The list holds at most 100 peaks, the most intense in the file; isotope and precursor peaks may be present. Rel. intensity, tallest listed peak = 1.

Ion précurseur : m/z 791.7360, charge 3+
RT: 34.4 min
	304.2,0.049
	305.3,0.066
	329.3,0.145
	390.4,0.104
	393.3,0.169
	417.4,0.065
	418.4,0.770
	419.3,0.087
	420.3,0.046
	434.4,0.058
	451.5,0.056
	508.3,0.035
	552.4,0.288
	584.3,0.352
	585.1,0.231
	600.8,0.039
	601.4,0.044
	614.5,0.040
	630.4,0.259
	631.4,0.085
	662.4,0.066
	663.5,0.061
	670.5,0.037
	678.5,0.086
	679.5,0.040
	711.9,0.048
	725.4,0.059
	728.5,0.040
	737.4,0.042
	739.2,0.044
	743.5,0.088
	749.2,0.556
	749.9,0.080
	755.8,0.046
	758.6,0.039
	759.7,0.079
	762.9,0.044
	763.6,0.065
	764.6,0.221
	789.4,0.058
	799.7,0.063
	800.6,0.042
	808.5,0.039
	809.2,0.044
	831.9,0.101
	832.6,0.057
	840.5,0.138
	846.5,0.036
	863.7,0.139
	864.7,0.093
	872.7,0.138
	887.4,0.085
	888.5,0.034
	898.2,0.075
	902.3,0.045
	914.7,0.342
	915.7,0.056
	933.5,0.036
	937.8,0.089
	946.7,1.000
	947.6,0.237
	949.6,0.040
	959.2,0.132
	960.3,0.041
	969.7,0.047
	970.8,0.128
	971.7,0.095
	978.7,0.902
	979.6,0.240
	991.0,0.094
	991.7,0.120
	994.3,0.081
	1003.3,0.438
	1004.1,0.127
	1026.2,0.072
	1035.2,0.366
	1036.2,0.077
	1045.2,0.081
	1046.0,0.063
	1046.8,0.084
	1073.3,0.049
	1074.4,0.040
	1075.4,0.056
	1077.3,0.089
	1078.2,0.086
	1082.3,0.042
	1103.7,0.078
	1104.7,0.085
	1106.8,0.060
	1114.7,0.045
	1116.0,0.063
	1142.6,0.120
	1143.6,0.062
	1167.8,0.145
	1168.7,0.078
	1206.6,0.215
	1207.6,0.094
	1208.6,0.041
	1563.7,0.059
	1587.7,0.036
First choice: (+304.21)-LPDQEM(+15.99)GDGK(+304.21)GLDM(+15.99)AR (prob. 0.99)
Mass error: -2.7 ppm; Explained intensity: 31%; Cleavages seen: 8 of 15; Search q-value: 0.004; Neutral mass: 2372.186 Da
Annotated peaks:
- y15++, 978.7
- b1, 418.4
- y8++, 584.3
- b3, 630.4
- b8, 1206.6
- y3, 393.3
- y8, 1167.8
- y13++, 872.7
- a1, 390.4
- b8 M+1, 1207.6
- b13++, 991.0
- b1 M+1, 419.3
- y6, 678.5
- b3 M+1, 631.4
- y8 M+1, 1168.7
- y6 M+1, 679.5
- b4, 758.6
- y12++, 808.5
- y10++, 670.5
- b12++, 933.5
- y4, 508.3

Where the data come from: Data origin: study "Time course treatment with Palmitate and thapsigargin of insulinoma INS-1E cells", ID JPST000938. The sample was prepared from Rattus rattus. Sample conditions: material: INS-1E insulinoma cells; strain: INS-1E. The digest was prepared with trypsin. Tandem mass spectra were obtained on LTQ Orbitrap Velos by means of CID fragmentation. MS2 resolution: low (0.5 m/z tolerance).